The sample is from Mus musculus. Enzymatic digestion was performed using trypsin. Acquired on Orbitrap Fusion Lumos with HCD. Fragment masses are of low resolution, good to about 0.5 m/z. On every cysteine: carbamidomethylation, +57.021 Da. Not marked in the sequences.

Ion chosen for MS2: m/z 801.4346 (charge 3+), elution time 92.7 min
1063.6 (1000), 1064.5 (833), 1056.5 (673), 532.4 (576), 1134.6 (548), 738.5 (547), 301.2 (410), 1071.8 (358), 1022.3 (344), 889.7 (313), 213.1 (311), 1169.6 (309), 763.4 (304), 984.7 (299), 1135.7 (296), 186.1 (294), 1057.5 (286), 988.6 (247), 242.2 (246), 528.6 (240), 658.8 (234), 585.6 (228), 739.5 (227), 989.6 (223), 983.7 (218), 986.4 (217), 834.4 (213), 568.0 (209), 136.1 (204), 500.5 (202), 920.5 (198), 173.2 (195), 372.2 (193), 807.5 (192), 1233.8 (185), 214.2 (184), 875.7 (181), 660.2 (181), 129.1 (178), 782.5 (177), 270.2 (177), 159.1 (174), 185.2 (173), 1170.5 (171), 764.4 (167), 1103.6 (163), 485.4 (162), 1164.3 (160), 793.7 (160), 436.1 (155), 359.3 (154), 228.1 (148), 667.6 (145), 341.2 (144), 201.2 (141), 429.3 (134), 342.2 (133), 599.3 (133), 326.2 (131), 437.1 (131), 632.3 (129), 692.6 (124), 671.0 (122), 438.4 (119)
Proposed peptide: NVQEQSLEAGLVAPDLPGVLAPGK - high
Formula: C106H176N28O35
Theoretical neutral mass: 2401.2853 Da
Source protein: Isoform 4 of Protein Aster-B (Gramd1b, Q80TI0-4)
Location: 50-73
Species: Mus musculus
Observed mass: 2401.282 Da
Explained peaks: y1-H2O = 129.1, a2 or y2-H2O = 186.1, y3 = 301.2, y4 = 372.2, y5 = 485.4, y11++ = 532.4, y12++ = 568.0, b5 = 599.3, y8 = 738.5, y8 M+1 = 739.5, b10 = 1056.5, b10 M+1 = 1057.5, y11 = 1063.6, y11 M+1 = 1064.5, y12 = 1134.6, y12 M+1 = 1135.7, b11 = 1169.6, b11 M+1 = 1170.5, y13 = 1233.8